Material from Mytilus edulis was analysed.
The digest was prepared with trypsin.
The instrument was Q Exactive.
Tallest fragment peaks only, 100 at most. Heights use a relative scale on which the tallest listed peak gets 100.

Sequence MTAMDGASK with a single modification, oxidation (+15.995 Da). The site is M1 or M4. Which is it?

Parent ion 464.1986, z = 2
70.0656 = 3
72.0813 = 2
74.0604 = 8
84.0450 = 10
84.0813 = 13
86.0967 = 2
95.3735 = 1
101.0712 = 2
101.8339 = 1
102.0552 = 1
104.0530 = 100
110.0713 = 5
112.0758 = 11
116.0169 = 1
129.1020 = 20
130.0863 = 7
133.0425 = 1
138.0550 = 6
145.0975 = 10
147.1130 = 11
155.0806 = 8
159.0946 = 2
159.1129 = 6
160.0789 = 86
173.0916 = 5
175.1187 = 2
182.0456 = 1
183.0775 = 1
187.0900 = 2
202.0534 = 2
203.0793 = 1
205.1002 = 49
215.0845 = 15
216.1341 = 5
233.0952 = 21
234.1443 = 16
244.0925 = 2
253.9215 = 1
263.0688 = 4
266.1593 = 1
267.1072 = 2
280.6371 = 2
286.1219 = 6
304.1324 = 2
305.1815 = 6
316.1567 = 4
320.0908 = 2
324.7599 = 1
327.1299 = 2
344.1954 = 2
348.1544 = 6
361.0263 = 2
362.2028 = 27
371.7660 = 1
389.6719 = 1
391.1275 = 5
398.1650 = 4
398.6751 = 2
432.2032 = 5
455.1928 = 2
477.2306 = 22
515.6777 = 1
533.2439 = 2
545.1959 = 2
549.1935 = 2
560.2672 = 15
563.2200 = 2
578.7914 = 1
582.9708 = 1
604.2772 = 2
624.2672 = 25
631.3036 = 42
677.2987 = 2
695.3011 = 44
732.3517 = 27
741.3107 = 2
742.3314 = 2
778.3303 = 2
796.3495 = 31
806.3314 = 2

When tested against y6 at 624.2672, y7 at 695.3011 and y8 at 796.3495, the placement at M4 holds and the placement at M1 does not. MTAM[Oxidation]DGASK, modified at M4.

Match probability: 99%
Peak annotations: 104.0530 -> Imm-M; 205.1002 -> a2; 695.3011 -> y7; 631.3036 -> y7-CH4SO; 796.3495 -> y8; 732.3517 -> y8-CH4SO; 362.2028 -> y4; 624.2672 -> y6; 477.2306 -> y5; 233.0952 -> b2; 129.1020 -> y1-H2O; 234.1443 -> y2; 560.2672 -> y6-CH4SO; 215.0845 -> b2-H2O; 84.0813 -> Imm-K-NH3; 147.1130 -> y1; 74.0604 -> Imm-T; 130.0863 -> y1-NH3; 286.1219 -> b3-H2O; 348.1544 -> y7^2; 305.1815 -> y3; 216.1341 -> y2-H2O; 173.0916 -> y4-NH3^2; 391.1275 -> int AM[Oxidation]DG; 316.1567 -> y7-CH4SO^2; 263.0688 -> int M[Oxidation]D; 455.1928 -> precursor-H2O^2; 398.6751 -> y8^2; 344.1954 -> y4-H2O; 244.0925 -> int DGA; 304.1324 -> b3; 320.0908 -> int M[Oxidation]DG; 389.6719 -> y8-H2O^2